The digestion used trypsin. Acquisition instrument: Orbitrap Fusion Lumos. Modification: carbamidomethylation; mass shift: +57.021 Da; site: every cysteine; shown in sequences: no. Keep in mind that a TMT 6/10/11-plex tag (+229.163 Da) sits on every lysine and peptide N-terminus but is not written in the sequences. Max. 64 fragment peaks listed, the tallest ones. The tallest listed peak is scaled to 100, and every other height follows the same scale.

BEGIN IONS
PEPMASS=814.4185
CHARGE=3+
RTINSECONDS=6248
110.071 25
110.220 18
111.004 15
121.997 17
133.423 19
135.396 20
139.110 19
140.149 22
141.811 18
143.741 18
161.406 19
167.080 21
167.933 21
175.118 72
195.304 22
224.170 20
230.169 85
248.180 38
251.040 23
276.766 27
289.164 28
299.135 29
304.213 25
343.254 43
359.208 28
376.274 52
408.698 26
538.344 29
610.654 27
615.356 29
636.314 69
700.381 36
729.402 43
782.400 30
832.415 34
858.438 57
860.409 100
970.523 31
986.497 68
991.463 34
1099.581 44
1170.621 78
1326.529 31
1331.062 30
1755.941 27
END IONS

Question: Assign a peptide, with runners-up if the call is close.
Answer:
1. IDNQCPSNLAIQENANALAR - 99%

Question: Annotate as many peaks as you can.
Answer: 175.118 y1; 230.169 tag ion; 299.135 int(PSN); 343.254 b1; 615.356 y6; 700.381 b4; 729.402 y7; 832.415 a5; 858.438 y8; 860.409 b5; 986.497 y9; 1099.581 y10; 1170.621 y11